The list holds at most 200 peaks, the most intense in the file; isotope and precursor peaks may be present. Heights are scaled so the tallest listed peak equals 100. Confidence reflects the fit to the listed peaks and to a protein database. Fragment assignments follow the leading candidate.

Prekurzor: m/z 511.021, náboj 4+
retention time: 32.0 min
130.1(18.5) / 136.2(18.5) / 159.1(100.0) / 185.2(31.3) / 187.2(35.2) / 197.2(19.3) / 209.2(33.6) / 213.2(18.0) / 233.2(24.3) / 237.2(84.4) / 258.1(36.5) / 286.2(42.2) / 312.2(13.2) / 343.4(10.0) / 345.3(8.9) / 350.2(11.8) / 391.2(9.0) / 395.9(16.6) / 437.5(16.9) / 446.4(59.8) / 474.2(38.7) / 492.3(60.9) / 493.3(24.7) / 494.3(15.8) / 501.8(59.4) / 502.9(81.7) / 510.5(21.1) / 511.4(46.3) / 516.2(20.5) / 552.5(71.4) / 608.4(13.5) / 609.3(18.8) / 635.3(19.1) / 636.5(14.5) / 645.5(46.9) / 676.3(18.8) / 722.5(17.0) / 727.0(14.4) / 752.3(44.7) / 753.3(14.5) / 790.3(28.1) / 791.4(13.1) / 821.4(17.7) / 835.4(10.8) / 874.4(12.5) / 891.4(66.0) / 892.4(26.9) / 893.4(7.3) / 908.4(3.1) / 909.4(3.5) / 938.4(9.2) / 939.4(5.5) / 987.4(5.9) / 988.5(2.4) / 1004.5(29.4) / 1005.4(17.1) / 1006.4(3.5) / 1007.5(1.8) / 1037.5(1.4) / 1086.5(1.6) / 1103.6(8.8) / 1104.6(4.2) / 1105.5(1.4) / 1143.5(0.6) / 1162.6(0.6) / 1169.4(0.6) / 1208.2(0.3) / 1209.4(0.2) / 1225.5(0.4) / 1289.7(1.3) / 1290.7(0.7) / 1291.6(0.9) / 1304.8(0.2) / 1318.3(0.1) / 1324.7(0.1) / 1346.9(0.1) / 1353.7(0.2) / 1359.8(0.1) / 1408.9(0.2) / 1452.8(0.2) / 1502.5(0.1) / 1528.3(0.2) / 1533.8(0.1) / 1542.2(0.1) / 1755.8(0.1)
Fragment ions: 676.3 y6, 790.3 y7, 395.9 y7²⁺, 891.4 y8, 446.4 y8²⁺, 1004.5 y9, 502.9 y9²⁺, 1103.6 y10, 552.5 y10²⁺, 1289.7 y11, 645.5 y11²⁺, 727.0 y12²⁺, 635.3 y17³⁺, 237.2 b2, 391.2 b4, 492.3 b5, 752.3 b7, 938.4 b8, 1037.5 b9, 130.1 y1-NH3, 874.4 y8-NH3, 987.4 y9-NH3, 474.2 b5-H2O, 209.2 a2, 136.2 Imm-Y, 159.1 Imm-W, 493.3 b5 M+1, 753.3 b7 M+1, 791.4 y7 M+1, 892.4 y8 M+1, 939.4 b8 M+1, 988.5 y9-NH3 M+1, 1005.4 y9 M+1, 1104.6 y10 M+1, 1290.7 y11 M+1
Likeliest peptide: HVPGTPYWVITNTNTGRK (prob. 0.99)
Elemental formula: C92H141N27O26 | Explained intensity: 65% | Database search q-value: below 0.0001 | Neutral mass: 2040.055 Da | Order not fixed by the main ion series: P3-G4, T13-K18

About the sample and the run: Proteolytic enzyme: trypsin. Instrument = Orbitrap Fusion; fragmentation = HCD. Fragment masses are of low resolution, good to about 0.5 m/z.